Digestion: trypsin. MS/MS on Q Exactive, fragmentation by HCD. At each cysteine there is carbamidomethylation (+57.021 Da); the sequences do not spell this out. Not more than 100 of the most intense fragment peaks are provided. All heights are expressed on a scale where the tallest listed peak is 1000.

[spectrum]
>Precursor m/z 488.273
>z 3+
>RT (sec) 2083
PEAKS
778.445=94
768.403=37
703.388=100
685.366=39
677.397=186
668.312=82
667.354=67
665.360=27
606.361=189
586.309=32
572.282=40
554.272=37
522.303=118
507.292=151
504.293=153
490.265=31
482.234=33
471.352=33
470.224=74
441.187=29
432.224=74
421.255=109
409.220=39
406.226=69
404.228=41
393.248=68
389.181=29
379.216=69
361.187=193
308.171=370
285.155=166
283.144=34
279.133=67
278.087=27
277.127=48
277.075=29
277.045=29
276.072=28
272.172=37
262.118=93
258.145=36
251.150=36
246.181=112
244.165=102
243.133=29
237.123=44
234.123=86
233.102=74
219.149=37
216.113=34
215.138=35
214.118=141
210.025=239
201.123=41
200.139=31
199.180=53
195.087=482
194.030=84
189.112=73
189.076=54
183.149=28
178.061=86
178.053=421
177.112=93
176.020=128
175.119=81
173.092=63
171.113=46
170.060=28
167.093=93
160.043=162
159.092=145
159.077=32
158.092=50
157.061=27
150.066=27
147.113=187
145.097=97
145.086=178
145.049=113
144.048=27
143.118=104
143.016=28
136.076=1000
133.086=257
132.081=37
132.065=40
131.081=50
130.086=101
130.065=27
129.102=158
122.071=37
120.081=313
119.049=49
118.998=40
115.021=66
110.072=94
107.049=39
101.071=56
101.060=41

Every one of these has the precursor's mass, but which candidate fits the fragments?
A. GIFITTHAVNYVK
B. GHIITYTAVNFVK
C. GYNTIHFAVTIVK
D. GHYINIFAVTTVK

Answer: B
How many b and y ions does each candidate match? 4 for A, 13 for B, 3 for C and 4 for D.

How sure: firm, 99%
What each peak is: 136.076 imm. Y; 195.087 b2; 308.171 b3; 120.081 imm. F; 361.187 int VNF; 606.361 y5; 147.113 y1; 677.397 y6; 285.155 int AVN; 129.102 y1-H2O; 504.293 b5-H2O; 507.292 y4; 214.118 int VN; 522.303 b5; 246.181 y2; 421.255 b4; 143.118 int AV-CO; 130.086 y1-NH3; 703.388 y12 2+; 145.097 int TA-CO; 778.445 y7; 110.072 imm. H; 262.118 int NF; 167.093 a2; 234.123 int NF-CO; 432.224 int AVNF; 393.248 y3; 667.354 b6-H2O; 173.092 int TA; 171.113 int AV; 685.366 b6; 768.403 b7-H2O; 251.150 int HI; 215.138 int IT; 490.265 y4-NH3